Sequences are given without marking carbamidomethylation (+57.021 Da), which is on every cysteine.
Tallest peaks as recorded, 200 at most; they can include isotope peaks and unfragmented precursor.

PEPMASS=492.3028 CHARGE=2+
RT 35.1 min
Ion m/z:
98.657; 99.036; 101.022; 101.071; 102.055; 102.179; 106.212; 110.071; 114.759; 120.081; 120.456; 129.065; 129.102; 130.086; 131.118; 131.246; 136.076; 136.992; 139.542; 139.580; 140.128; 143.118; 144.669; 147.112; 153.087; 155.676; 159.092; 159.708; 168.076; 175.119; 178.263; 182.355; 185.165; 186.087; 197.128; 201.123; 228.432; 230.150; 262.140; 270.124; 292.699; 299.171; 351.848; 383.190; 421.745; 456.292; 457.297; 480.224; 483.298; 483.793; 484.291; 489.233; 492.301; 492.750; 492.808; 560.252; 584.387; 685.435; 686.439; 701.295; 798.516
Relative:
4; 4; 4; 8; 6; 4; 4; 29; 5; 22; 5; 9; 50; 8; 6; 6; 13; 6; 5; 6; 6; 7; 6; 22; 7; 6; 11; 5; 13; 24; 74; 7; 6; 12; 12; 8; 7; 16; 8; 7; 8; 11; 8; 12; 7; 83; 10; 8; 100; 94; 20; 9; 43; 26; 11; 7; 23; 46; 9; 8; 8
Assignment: GAGLVQAVLR
Certainty: 0.90
Share of listed intensity explained: 39%; Bonds covered: 4 of 9; Protein: GTPase Era, mitochondrial (ERAL1, A0A096P3F0); Residues the ladder does not order: G1-A2, V5-L9
Assignments:
* 101.071 = a2
* 129.065 = b2
* 168.076 = b3-H2O
* 175.119 = y1
* 186.087 = b3
* 299.171 = b4
* 483.298 = precursor-H2O++
* 483.793 = precursor-NH3++
* 484.291 = precursor-NH3++ isotope
* 492.301 = precursor++
* 685.435 = y6
* 686.439 = y6 isotope
* 798.516 = y7

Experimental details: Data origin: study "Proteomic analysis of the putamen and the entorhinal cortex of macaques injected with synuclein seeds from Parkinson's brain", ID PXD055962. Peptides were produced with trypsin as the protease. The peptide ions were fragmented by HCD; the mass spectrometer was Orbitrap Fusion Lumos.